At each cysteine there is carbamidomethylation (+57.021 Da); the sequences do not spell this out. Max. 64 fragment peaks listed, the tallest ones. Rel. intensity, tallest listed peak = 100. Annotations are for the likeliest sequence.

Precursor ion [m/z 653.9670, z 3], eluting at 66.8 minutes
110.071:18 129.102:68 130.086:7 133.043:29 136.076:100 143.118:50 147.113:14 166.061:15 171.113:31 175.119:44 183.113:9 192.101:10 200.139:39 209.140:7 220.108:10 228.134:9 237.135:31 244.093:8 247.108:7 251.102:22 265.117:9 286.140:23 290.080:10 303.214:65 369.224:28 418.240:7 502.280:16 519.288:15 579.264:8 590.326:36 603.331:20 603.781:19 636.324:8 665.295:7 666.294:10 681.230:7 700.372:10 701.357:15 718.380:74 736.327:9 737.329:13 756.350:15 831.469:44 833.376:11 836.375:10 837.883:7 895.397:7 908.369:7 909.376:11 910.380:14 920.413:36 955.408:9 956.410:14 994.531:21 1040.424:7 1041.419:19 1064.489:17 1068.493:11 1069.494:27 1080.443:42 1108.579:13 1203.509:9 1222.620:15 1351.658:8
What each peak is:
* 175.12 = y1+
* 303.21 = y2+
* 418.24 = y3+
* 519.29 = y4+
* 590.33 = y5+
* 718.38 = y6+
* 831.47 = y7+
* 994.53 = y8+
* 1108.58 = y9+
* 1222.62 = y10+
* 1351.66 = y11+
* 756.35 = y12++
* 837.88 = y13++
* 895.40 = y14++
* 171.11 = b2+
* 286.14 = b3+
* 700.37 = y6-H2O+
* 701.36 = y6-NH3+
* 143.12 = a2+
* 244.09 = int(EN)
* 290.08 = int(CE)
* 133.04 = imm. C(cam)
* 136.08 = imm. Y
Candidates, best first:
  VADYCENNYIQATDKR 0.99
Chemical formula: C82H126N24O30S
Precursor mass error: -0.0 ppm
Cleavages seen: 14 of 15
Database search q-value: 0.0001
Protein match: Abl interactor 1 (Abi1, Q8CBW3)
Position in protein: 29-44
Likely interfering peptide: NLCSDDTPMVR (2+), giving b2+ 228.13, y4+ 502.28, y5+ 603.33, y7+ 833.38, y8+ 920.41, y9+ 1080.44

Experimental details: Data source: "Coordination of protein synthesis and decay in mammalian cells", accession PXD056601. The biological source of the sample is Mus musculus. The study asks how changes in global protein synthesis rates alter protein degradation and dilution rates in mammalian cells. It combines live-cell imaging and modelling with label-free proteomics of mouse fibroblasts (NIH/3T3) and mouse embryonic stem cells (CGR8) treated with cycloheximide or DMSO vehicle. The proteins underwent trypsin digestion. Mass spectrometer Orbitrap Exploris 480, fragmentation HCD.